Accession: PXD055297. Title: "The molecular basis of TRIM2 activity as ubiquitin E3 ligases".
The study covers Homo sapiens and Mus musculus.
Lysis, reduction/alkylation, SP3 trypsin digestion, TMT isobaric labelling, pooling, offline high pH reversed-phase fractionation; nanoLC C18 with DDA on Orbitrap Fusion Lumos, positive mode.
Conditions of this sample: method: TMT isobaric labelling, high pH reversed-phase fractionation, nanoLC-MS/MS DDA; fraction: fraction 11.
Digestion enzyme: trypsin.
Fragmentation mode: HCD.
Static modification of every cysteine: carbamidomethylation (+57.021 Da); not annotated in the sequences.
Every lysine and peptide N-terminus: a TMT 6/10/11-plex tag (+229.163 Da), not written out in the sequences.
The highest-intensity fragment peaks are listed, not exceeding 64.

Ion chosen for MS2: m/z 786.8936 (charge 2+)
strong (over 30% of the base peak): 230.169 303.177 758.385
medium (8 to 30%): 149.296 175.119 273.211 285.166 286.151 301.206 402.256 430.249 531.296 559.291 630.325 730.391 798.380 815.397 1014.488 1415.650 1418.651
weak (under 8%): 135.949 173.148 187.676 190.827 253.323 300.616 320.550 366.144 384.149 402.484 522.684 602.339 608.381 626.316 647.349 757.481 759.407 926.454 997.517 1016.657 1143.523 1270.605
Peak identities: y1 +R 175.12, y2 +Q 303.18, y8 815.40, y10 +AQ 1014.49, y11 +E 1143.52, b1 +A 301.21, b2 +E 430.25, b3 +E 559.29, b4 +A 630.33, b5 +Q 758.39, b8 +PAA 997.52, b11 +GTD 1270.61, y2-H2O 285.17, y2-NH3 286.15, y8-NH3 798.38, a1 273.21, a2 402.26, a3 531.30, a5 730.39, cleaved tag 230.17
Top candidate: AEEAQPAAGTDQR
Match confidence: confident
Competing matches: n/a
Molecular formula: C61[13C]4H106N19[15N]O25; Calculated monoisotopic mass: 1571.7743 Da; Precursor mass error: -1.0 ppm; Intensity explained: 74%; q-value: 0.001